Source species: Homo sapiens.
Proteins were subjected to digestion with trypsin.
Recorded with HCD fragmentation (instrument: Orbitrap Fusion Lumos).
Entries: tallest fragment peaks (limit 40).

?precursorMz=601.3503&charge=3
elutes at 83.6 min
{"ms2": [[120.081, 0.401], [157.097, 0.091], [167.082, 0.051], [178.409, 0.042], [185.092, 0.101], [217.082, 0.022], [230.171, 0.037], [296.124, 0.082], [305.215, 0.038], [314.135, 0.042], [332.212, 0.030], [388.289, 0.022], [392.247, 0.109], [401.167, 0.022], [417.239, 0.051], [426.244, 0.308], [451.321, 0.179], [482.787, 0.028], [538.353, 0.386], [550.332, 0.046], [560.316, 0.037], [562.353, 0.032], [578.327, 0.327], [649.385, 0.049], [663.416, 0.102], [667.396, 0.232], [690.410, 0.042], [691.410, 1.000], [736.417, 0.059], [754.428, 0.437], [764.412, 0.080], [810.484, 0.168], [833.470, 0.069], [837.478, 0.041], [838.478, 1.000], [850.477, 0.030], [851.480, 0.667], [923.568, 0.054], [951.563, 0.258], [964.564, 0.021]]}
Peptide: (+304.21)-SWLFLPSESK(+304.21)
Confidence: very strong, 99%
Modified residues: a TMTpro tag on the N-terminus and a TMTpro tag on K10
Calculated monoisotopic mass: 1801.0271 Da
Error: +1.1 ppm
Intensity explained: 95%
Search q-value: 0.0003
Source protein: CD44 antigen (CD44, P16070)
Precursor neutral mass: 1801.029 Da
Residues whose order the peaks leave open: none
Annotation:
- b4+, 838.478
- b3+, 691.410
- y5+, 851.480
- y4+, 754.428
- imm F, 120.081
- y2+, 538.353
- b2+, 578.327
- y5++, 426.244
- b5+, 951.563
- y3+, 667.396
- y1+, 451.321
- a4+, 810.484
- b1+, 392.247
- a3+, 663.416
- int PS, 185.092
- int PS-CO, 157.097
- int PSE-H2O, 296.124
- y5-H2O+, 833.470
- y4-H2O+, 736.417
- a5+, 923.568
- y5-H2O++, 417.239
- int PS-H2O, 167.082
- y3-H2O+, 649.385
- a2+, 550.332
- int PSE, 314.135
- whole tag, 305.215
- b2-H2O+, 560.316
- y6++, 482.787
- int PSES, 401.167
- int SE, 217.082
- y6+, 964.564